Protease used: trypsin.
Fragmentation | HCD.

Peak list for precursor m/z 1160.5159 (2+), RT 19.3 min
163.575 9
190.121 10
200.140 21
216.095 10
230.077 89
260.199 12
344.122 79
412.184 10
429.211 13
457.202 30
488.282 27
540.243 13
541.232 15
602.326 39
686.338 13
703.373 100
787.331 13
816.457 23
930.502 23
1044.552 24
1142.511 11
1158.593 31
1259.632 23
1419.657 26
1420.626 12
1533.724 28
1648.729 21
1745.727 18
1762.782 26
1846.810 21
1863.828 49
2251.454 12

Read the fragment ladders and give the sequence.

Neutral precursor mass: 2319.017 Da, from m/z 1160.5159 at charge 2+.

Take water plus a proton (19.018) as the start and read the y series from the C-terminus:
y2 260.199: +241.181 = a gap consistent with K + L/I
y4 488.282: +228.083 = a gap consistent with M + P, or N + N
y5 602.326: +114.044 = N
y6 703.373: +101.047 = T
y7 816.457: +113.084 = L/I
y8 930.502: +114.045 = N
y9 1044.552: +114.050 = N
y10 1158.593: +114.041 = N
y11 1259.632: +101.039 = T
y12 1419.657: +160.025 = C(+57.02)
y14 1648.729: +229.072 = a gap consistent with D + N
y15 1762.782: +114.053 = N
y16 1863.828: +101.046 = T
MH+ minus the last y ion: 456.20 = residues left unassigned

From a start of one proton (1.007), the b ions read from the N-terminal end:
b2 230.077: +229.070 = a gap consistent with D + N
b3 344.122: +114.045 = N
b4 457.202: +113.080 = L/I
b? 787.331: +330.129 = residues left unassigned

b 787.331 plus y 1648.729 differs from the neutral mass plus two protons by 115.03 = D
b 787.331 plus y 1419.657 differs from the neutral mass plus two protons by 114.04 = N

These singly charged ions give only part of the sequence: [229.070]NLTNDNC(cam)TNNNLTN[228.083][241.181]. Any L could be I.

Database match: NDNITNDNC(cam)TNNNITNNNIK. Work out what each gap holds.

ND accounts for the 229.070 gap (calc. 229.070).
NN accounts for the 228.083 gap (calc. 228.086).
IK accounts for the 241.181 gap (calc. 241.179).
Total: 2319.015 Da calculated, 2319.017 Da from the precursor.

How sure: high
Assignments: y2 (260.20); y4 (488.28); y5 (602.33); y6 (703.37); y7 (816.46); y8 (930.50); y9 (1044.55); y10 (1158.59); y11 (1259.63); y12 (1419.66); y13 (1533.72); y14 (1648.73); y15 (1762.78); y16 (1863.83); b2 (230.08); b3 (344.12); b4 (457.20); b7 (787.33); y6-NH3 (686.34); y15-NH3 (1745.73); y16-NH3 (1846.81); b5-H2O (540.24); b5-NH3 (541.23); a4 (429.21)